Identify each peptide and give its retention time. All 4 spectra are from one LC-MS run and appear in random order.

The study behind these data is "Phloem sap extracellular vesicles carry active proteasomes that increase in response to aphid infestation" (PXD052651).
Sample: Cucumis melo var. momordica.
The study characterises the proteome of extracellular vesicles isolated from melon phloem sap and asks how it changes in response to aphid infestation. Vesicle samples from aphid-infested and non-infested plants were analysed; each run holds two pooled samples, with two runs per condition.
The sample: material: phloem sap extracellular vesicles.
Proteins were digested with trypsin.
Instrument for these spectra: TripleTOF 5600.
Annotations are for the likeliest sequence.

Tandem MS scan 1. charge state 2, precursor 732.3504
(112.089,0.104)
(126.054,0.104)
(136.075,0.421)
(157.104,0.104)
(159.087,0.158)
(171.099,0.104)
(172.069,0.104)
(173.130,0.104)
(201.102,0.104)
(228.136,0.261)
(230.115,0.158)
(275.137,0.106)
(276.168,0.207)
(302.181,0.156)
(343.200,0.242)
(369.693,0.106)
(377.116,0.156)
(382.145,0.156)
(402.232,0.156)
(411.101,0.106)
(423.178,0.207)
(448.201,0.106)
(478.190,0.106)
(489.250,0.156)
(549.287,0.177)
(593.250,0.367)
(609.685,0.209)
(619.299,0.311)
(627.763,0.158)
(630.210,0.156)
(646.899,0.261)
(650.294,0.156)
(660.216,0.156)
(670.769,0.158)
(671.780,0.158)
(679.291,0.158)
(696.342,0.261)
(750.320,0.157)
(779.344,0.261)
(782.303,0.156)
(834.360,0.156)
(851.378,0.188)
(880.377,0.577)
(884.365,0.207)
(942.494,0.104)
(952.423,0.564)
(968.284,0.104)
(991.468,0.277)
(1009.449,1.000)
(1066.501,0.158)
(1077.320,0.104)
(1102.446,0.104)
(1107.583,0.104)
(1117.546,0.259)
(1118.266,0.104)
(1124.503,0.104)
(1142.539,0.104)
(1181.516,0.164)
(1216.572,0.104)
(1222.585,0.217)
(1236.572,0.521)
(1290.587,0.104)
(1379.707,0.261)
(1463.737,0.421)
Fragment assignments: 402.232 = y4; 619.299 = y6 +GC[+57.0215]; 750.320 = y7 +M; 851.378 = y8 +T; 952.423 = y9 +T; 1009.449 = y10 +G; 1236.572 = y13 +GGL; 228.136 = b2 +LN; 834.360 = y8-NH3
Candidate: LNGGLGTTMGC[+57.0215]TGPK, confident
RT (min): 23.7

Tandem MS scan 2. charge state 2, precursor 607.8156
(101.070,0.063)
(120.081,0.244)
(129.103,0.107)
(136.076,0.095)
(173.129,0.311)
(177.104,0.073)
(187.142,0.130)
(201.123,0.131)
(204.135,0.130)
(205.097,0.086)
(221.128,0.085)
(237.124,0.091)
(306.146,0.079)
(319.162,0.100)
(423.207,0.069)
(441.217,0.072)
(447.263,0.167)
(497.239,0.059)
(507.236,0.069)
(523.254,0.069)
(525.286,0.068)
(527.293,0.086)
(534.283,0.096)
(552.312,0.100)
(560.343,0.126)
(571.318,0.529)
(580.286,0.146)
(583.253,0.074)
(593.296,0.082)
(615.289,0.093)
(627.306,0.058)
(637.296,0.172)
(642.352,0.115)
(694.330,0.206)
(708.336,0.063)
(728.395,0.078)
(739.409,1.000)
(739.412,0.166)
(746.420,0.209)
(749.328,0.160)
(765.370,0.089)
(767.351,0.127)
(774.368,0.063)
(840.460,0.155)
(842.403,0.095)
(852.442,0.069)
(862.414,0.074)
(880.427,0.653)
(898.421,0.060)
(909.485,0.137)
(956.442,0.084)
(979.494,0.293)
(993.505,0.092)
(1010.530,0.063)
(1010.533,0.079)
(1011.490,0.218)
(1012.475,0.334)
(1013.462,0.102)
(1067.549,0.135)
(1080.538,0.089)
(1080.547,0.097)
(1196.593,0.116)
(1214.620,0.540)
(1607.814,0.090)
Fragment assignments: 204.135 = y2 +GK; 319.162 = y3 +D; 447.263 = y4 +K; 560.343 = y5 +I; 746.420 = y6 +W; 909.485 = y7 +Y; 1010.530 = y8 +T; 1067.549 = y9 +G; 534.283 = y9++; 205.097 = b2 +FG; 306.146 = b3 +T; 1011.490 = b8; 129.103 = y1-H2O; 993.505 = y8-NH3; 497.239 = b8-H2O++; 177.104 = a2; 1214.620 = precursor; 120.081 = imm F; 136.076 = imm Y
Candidate: FGTYWIKDGK, confident
RT (min): 27.0

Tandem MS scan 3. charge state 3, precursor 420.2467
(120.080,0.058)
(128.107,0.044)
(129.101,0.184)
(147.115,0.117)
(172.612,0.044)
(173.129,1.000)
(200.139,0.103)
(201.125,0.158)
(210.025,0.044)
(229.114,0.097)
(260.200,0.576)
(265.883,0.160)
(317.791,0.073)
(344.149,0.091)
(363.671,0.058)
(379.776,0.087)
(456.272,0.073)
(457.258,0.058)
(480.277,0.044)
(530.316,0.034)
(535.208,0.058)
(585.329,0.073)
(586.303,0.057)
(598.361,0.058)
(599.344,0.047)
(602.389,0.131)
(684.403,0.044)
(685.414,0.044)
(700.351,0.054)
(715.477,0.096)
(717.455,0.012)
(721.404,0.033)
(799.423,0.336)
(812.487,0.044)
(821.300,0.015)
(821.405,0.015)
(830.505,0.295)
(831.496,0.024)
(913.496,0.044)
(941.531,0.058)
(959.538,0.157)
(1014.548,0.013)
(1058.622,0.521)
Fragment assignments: 147.115 = y1 +K; 260.200 = y2 +L; 602.389 = y5 +KVD; 715.477 = y6 +L; 830.505 = y7 +D; 959.538 = y8 +E; 480.277 = y8++; 1058.622 = y9 +V; 201.125 = b2 +SI; 457.258 = y4-NH3; 812.487 = y7-H2O; 941.531 = y8-H2O; 173.129 = a2; 344.149 = int. VED
Candidate: SIVEDLKVDLK, confident
RT (min): 31.6

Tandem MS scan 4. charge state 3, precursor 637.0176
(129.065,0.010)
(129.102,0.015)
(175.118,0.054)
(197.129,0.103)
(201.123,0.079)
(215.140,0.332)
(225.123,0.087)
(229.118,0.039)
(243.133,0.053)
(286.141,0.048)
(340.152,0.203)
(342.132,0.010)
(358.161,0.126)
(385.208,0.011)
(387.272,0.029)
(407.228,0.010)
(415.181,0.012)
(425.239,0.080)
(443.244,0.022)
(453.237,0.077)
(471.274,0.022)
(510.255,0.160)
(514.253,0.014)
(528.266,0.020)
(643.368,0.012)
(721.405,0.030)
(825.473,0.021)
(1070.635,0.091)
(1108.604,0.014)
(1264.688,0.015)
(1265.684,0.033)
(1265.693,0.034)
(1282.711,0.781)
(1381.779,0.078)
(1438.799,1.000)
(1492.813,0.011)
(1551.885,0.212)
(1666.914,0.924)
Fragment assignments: 175.118 = y1 +R; 387.272 = y3 +VL; 1070.635 = y9; 1282.711 = y11 +PD; 1381.779 = y12 +V; 1438.799 = y13 +G; 1551.885 = y14 +I; 1666.914 = y15 +D; 243.133 = b2 +EI; 358.161 = b3 +D; 528.266 = b5 +IG; 1265.684 = y11-NH3; 225.123 = b2-H2O; 340.152 = b3-H2O; 453.237 = b4-H2O; 510.255 = b5-H2O; 215.140 = a2; 197.129 = int. VP; 201.123 = int. ID-CO; 229.118 = int. ID; 286.141 = int. DIG; 342.132 = int. PDE; 385.208 = int. DIGV
Candidate: EIDIGVPDEVGRLEVLR, confident
RT (min): 37.5